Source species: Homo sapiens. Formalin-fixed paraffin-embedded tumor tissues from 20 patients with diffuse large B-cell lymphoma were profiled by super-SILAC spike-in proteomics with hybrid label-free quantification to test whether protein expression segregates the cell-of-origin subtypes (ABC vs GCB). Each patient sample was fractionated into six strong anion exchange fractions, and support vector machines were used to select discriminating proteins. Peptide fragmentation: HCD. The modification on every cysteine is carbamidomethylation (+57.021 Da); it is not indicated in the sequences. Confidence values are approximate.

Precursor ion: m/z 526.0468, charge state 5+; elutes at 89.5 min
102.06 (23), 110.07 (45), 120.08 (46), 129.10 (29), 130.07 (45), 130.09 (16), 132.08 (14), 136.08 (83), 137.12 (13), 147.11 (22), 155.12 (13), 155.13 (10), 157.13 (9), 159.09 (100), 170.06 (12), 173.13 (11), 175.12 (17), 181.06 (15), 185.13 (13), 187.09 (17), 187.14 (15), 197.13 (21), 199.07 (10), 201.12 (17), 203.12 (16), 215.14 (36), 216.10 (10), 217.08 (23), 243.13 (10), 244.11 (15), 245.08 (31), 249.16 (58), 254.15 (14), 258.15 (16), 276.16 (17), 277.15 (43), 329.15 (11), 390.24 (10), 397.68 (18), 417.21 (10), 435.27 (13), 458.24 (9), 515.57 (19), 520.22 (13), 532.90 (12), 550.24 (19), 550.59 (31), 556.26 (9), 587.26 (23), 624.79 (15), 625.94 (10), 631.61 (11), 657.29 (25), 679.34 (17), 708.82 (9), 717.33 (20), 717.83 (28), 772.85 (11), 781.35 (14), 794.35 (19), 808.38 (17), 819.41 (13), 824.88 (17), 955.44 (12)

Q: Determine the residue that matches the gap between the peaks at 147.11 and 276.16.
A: Difference 129.05, in line with glutamate (E) (residue mass 129.04).

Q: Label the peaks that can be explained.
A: y1 +K 147.11, y2 +E 276.16, y4 +DE 520.22, y5 +H 657.29, y5²⁺ 329.15, y6 +H 794.35, y6²⁺ 397.68, y9²⁺ +FAV 556.26, y10²⁺ +H 624.79, y12²⁺ +AN 717.33, y13²⁺ +Q 781.35, y14²⁺ +S 824.88, y16³⁺ +DE 631.61, b2 +IY 277.15, b3 +L 390.24, y1-H2O 129.10, y1-NH3 130.09, y2-H2O 258.15, y12-NH3²⁺ 708.82, y13-NH3²⁺ 772.85, a2 249.16, int(LT-CO) 187.14, int(LT-H2O) 197.13, int(ES-H2O) 199.07, int(LT) 215.14, int(SQ) 216.10, int(ES) 217.08, int(GW) 244.11, int(DE) 245.08, int(LTGW) 458.24, immonium E 102.06, immonium H 110.07, immonium F 120.08, immonium Y 136.08, immonium W 159.09, y12²⁺ 13C 717.83

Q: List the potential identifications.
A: IYLTGWDESQANHFAVHHDEEK [99%]